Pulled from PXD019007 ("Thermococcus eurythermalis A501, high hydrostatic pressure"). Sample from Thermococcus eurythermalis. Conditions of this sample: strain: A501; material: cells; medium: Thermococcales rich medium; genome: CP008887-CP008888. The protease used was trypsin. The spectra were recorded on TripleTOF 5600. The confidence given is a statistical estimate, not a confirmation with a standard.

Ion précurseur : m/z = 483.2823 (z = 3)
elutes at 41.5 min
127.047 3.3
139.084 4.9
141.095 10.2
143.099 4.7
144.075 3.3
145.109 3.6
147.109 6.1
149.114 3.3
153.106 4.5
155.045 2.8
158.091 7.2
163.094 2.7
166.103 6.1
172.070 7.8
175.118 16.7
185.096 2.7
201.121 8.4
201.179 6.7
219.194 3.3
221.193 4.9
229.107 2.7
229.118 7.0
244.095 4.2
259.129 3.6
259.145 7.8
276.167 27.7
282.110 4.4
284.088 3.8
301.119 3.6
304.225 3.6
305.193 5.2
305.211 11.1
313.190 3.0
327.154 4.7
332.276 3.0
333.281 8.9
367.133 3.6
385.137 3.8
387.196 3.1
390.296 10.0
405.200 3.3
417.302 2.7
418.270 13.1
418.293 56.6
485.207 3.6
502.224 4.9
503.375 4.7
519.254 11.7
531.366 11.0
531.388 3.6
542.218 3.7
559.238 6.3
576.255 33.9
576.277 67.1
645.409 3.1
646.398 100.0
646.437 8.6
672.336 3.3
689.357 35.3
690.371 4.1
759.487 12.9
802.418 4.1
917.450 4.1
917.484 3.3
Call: [+304.2054]-LLDILGNETR
Match confidence: firm
Lower-ranked matches: none
Calculated mass: 1446.8349 Da; Error: -6.8 ppm; Cleavages seen: 8 of 9; From protein: ArsR family transcriptional regulator (TEU_00240, A0A097QQX8); Residues: 9-18; Taxon: Thermococcus eurythermalis
Explained peaks:
- 158.091: y_1-NH3
- 172.070: int GN
- 175.118: y_1
- 229.118: int LD
- 244.095: int NE
- 259.145: y_2-NH3
- 276.167: y_2
- 305.211: cleaved tag
- 387.196: y_3-H2O
- 390.296: a_1
- 418.293: b_1
- 502.224: y_4-NH3
- 519.254: y_4
- 531.388: b_2
- 559.238: y_5-NH3
- 576.277: y_5
- 646.398: b_3
- 672.336: y_6-NH3
- 689.357: y_6
- 759.487: b_4
- 917.484: y_8